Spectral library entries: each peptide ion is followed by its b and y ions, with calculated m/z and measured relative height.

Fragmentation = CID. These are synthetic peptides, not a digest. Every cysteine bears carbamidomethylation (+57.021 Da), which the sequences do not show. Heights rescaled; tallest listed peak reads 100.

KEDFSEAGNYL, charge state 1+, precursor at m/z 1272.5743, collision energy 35
978.416=100 (b9)
807.352=85 (b7)
1141.480=75 (b10)
736.315=73 (b6)
864.373=48 (b8)
753.341=32 (y7)
607.272=30 (b5)
900.410=22 (y8)
520.240=20 (b4)
537.267=15 (y5)
1144.479=15 (y10)
466.230=8 (y4)
666.309=8 (y6)
373.172=5 (b3)
1015.437=5 (y9)

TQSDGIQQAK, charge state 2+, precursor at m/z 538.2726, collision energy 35
846.432=100 (y8)
474.267=37 (y4)
230.114=27 (b2)
489.194=27 (b5)
644.373=20 (y6)
487.749=13 (y9++)
432.173=10 (b4)
602.278=10 (b6)
929.432=10 (b9)
317.146=7 (b3)
346.208=7 (y3)
423.719=7 (y8++)
587.351=7 (y5)
730.337=7 (b7)
759.400=7 (y7)
858.395=7 (b8)
218.150=3 (y2)

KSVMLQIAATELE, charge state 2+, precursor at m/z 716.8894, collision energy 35
643.363=100 (b12++)
586.821=54 (b11++)
1172.634=49 (b11)
800.470=42 (b7)
942.544=32 (b9)
633.309=30 (y6)
871.507=25 (b8)
1043.592=20 (b10)
559.327=19 (b5)
261.145=18 (y2)
687.386=18 (b6)
491.235=12 (y4)
746.393=12 (y7)
562.272=11 (y5)
874.452=11 (y8)
344.197=8 (b6++)
446.243=7 (b4)
1285.718=7 (b12)
522.299=6 (b10++)
987.536=6 (y9)
390.187=4 (y3)
1118.576=3 (y10)
315.203=2 (b3)
471.776=2 (b9++)
436.257=1 (b8++)

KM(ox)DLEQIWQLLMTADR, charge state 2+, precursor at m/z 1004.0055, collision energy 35
1133.577=100 (y9)
939.958=59 (y15++)
947.498=53 (y8)
706.355=35 (y6)
874.434=35 (b7)
1246.661=35 (y10)
1374.720=35 (y11)
593.271=29 (y5)
819.439=29 (y7)
859.436=29 (b14++)
462.231=18 (y4)
1060.513=18 (b8)
1188.572=18 (b9)
1301.656=18 (b10)
1414.740=18 (b11)
1503.762=18 (y12)
1616.846=18 (y13)
1731.873=18 (y14)
1832.892=18 (b15)
866.440=12 (y14++)
1545.780=12 (b12)
1646.828=12 (b13)
361.183=6 (y3)
761.350=6 (b6)

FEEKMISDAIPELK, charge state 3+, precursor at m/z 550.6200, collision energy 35
486.292=100 (y4)
687.371=64 (y12++)
526.242=56 (b9++)
1051.476=27 (b9)
582.784=22 (b10++)
752.374=20 (b13++)
599.376=19 (y5)
670.413=19 (y6)
785.440=14 (y7)
260.197=12 (y2)
490.723=12 (b8++)
778.380=12 (b6)
872.472=12 (y8)
277.118=10 (b2)
534.256=10 (b4)
622.850=8 (y11++)
695.832=8 (b12++)
243.650=7 (y4++)
433.210=7 (b7++)
436.740=7 (y8++)
665.296=7 (b5)
1164.561=7 (b10)
389.239=5 (y3)
631.310=5 (b11++)
300.192=3 (y5++)
406.161=3 (b3)
493.282=3 (y9++)
865.412=3 (b7)
980.439=3 (b8)
333.152=2 (b5++)
558.802=2 (y10++)

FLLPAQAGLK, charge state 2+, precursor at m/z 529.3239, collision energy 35
684.404=100 (y7)
261.160=44 (b2)
797.488=40 (y8)
374.244=35 (b3)
399.248=31 (y8++)
798.451=16 (b8)
342.706=5 (y7++)
587.351=1 (y6)
911.535=1 (b9)

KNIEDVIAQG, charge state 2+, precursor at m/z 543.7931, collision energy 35
506.277=100 (b9++)
812.451=70 (b7)
883.488=40 (b8)
442.248=38 (b8++)
699.367=29 (b6)
275.135=14 (y3)
388.219=12 (y4)
485.272=11 (b4)
204.098=10 (y2)
406.729=9 (b7++)
487.287=8 (y5)
600.299=4 (b5)
602.314=4 (y6)
356.229=3 (b3)
731.357=3 (y7)
243.145=2 (b2)

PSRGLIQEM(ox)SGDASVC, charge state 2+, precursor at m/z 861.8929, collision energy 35
772.872=100 (b15++)
624.383=75 (b6)
1287.600=59 (b12)
752.441=58 (b7)
723.338=56 (b14++)
644.304=45 (b12++)
679.822=43 (b13++)
1028.519=38 (b9)
1358.637=35 (b13)
881.484=27 (b8)
1099.403=25 (y10)
511.299=19 (b5)
1445.669=18 (b14)
1544.737=16 (b15)
436.186=15 (y4)
971.344=15 (y9)
813.367=14 (y15++)
695.266=12 (y7)
1115.551=12 (b10)
341.193=11 (b3)
842.302=11 (y8)
278.117=10 (y2)
1172.573=10 (b11)
1212.487=9 (y11)
365.149=6 (y3)
1382.593=6 (y13)
608.234=5 (y6)
769.851=5 (y14++)
398.215=2 (b4)
514.763=2 (b9++)
551.213=2 (y5)
558.279=2 (b10++)
586.790=1 (b11++)

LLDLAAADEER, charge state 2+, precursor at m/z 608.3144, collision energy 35
690.305=100 (y6)
761.342=60 (y7)
619.268=58 (y5)
989.453=47 (y9)
526.324=40 (b5)
548.231=33 (y4)
342.202=29 (b3)
597.361=21 (b6)
668.398=19 (b7)
874.427=15 (y8)
551.772=14 (y10++)
455.286=13 (b4)
227.175=9 (b2)
495.230=9 (y9++)
345.656=8 (y6++)
433.204=8 (y3)
304.162=6 (y2)
783.425=6 (b8)
912.467=4 (b9)
1041.510=3 (b10)
437.717=2 (y8++)
1102.537=1 (y10)